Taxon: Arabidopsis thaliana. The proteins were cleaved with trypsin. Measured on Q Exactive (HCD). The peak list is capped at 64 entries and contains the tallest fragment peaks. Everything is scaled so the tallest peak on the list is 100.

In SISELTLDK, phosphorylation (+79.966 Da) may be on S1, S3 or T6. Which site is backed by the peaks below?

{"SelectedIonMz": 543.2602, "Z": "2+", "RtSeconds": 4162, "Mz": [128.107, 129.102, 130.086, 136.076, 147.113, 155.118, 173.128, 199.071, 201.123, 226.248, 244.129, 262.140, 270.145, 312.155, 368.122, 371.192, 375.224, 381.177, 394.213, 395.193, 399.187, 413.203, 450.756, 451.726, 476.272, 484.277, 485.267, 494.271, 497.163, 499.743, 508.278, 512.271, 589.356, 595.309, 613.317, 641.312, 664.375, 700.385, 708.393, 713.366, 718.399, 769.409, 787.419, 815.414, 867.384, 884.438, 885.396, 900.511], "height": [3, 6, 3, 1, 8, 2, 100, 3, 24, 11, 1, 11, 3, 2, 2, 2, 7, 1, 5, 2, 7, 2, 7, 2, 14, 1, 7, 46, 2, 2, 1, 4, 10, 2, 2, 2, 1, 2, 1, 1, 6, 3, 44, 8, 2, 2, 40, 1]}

The observation of b2 at 201.123, y8++ at 499.743 and y7 at 885.396 is consistent with S3 and inconsistent with S1. The evidence from y4 at 476.272, y5 at 589.356 and y6 at 718.399 fits S3 and not T6. It is on S3, making the peptide SIS[Phospho]ELTLDK.

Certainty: 99%
Marked peaks:
m/z 147.113: y1
m/z 262.140: y2
m/z 375.224: y3
m/z 476.272: y4
m/z 589.356: y5
m/z 718.399: y6
m/z 885.396: y7
m/z 499.743: y8++
m/z 201.123: b2
m/z 368.122: b3
m/z 497.163: b4
m/z 129.102: y1-H2O
m/z 130.086: y1-NH3
m/z 244.129: y2-H2O
m/z 700.385: y6-H2O
m/z 787.419: y7-H3PO4
m/z 867.384: y7-H2O
m/z 394.213: y7-H3PO4++
m/z 900.511: y8-H3PO4
m/z 450.756: y8-H3PO4++
m/z 270.145: b3-H3PO4
m/z 399.187: b4-H3PO4
m/z 512.271: b5-H3PO4
m/z 613.317: b6-H3PO4
m/z 173.128: a2
m/z 494.271: p-H3PO4++